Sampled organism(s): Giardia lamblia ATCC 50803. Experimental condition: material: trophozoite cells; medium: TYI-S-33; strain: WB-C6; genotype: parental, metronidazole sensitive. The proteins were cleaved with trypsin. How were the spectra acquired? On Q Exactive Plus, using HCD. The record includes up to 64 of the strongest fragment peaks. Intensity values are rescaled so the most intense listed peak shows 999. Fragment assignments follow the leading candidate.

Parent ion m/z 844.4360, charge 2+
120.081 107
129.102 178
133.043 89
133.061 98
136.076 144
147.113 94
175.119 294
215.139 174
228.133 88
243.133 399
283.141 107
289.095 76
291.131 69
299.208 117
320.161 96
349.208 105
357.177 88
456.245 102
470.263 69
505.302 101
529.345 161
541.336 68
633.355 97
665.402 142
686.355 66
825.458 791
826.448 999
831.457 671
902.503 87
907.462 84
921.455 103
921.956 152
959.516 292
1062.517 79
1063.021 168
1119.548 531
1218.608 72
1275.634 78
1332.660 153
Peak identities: y1-H2O at 129.102, C(cam) immonium at 133.043, y1 at 147.113, a2 at 215.139, internal LGG at 228.133, b2 at 243.133, internal C[Carbamidomethyl]GA at 289.095, y3 at 349.208, internal ELGG at 357.177, b5 at 470.263, y5 at 505.302, y7 at 633.355, y9 at 831.457, y10 at 902.503, y11 at 959.516, y12 at 1119.548, y13 at 1218.608, y14 at 1275.634, y15 at 1332.660
Proposed peptide: LELGGVC[Carbamidomethyl]GAPTGAGVTTK
Posterior probability: 99%
Alternative assignments: -
Molecular formula: C71H122N20O25S
Precursor mass error: -2.1 ppm
Intensity explained: 47%
Bond coverage: 12 of 17
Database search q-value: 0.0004
Source protein: FACT complex subunit (GL50803_0017430, A8BD57)
Position in protein: 409-426
Protein's organism: Giardia intestinalis
Precursor neutral mass: 1686.857 Da
Order not shown by the fragments: L1-E2, P10-T11, G12-A13, G14-V15